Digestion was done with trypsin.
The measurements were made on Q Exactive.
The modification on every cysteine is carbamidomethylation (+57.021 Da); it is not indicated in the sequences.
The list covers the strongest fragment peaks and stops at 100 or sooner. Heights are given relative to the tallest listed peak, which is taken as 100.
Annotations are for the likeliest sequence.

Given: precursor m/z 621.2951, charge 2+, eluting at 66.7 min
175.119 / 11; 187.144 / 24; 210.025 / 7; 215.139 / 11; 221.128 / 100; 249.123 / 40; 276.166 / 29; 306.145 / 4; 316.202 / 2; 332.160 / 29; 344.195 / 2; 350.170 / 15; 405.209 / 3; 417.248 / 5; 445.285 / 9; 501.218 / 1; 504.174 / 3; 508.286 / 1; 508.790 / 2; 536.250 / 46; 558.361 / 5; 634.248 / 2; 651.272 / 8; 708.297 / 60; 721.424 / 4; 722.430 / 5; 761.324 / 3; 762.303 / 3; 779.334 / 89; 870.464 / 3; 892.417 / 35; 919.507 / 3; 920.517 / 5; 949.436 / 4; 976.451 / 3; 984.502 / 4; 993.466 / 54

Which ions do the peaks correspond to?
y1+ +R (175.119), y2+ +T (276.166), y3+ +E (405.209), y4+ +M (536.250), y5+ +D (651.272), y6+ +G (708.297), y7+ +A (779.334), y8+ +L (892.417), y9+ +T (993.466), b2+ +TF (249.123), b3+ +T (350.170), y5-NH3+ (634.248), y7-H2O+ (761.324), y7-NH3+ (762.303), b3-H2O+ (332.160), a2+ (221.128), internal-TL-CO (187.144), internal-TL (215.139)

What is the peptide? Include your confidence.
TFTLAGDMETR, very strong, 99%

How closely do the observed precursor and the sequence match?
Calculated m/z: 621.2952; error: -0.1 ppm.

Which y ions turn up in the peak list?
y1, y2, y3, y4, y5, y6, y7, y8 and y9.

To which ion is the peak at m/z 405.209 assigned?
The peak at m/z 405.209 belongs to y3+, i.e. the last 3 residues (ETR), charge 1+.